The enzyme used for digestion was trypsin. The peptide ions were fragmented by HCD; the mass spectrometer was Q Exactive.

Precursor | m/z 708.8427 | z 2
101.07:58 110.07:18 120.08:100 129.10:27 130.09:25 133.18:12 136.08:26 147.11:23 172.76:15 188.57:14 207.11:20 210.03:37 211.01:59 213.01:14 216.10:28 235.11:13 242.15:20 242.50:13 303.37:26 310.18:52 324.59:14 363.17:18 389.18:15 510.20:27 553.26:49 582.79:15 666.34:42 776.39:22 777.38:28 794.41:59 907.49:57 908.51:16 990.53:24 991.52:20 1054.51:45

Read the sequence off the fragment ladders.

Neutral mass 1415.671 Da (precursor m/z 708.8427, 2+).

Starting from water plus a proton (19.018), the y series reads from the C-terminus:
y1 147.11: +128.09 = K
y2 310.18: +163.07 = Y
y4 553.26: +243.08 = a gap, perhaps D + Q, or E + N
y5 666.34: +113.08 = L/I
y6 794.41: +128.07 = Q
y7 907.49: +113.08 = L/I
y8 1054.51: +147.02 = M(+15.99)
Gap between the last y ion and the whole peptide (MH+): 362.17 = a gap (residues unknown)

b ladder from the N-terminus, baseline proton = 1.007:
b2 235.11: +234.10 = a gap, perhaps A + Y, or F + S, or H + P
b3 363.17: +128.06 = Q
b4 510.20: +147.03 = M(+15.99)

Result: [234.10 Da]QM(+15.99)LQL[243.08 Da]YK, incomplete where a mass is shown. Leu and Ile weigh the same, so both are written L.

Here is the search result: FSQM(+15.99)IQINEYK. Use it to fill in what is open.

- FS: calculated 234.100, observed 234.10
- NE: calculated 243.086, observed 243.08
Calculated mass 1415.676 Da; observed 1415.671 Da.

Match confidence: high, 99%
Labelled peaks:
101.07 immonium Q
120.08 immonium F
129.10 y1-H2O+
130.09 y1-NH3+
136.08 immonium Y
147.11 y1+
207.11 a2+
216.10 SQ internal
235.11 b2+
242.15 IQ internal
310.18 y2+
363.17 b3+
389.18 QM(+15.99)I internal
510.20 b4+
553.26 y4+
582.79 y9-H2O++
666.34 y5+
776.39 y6-H2O+
777.38 y6-NH3+
794.41 y6+
907.49 y7+
1054.51 y8+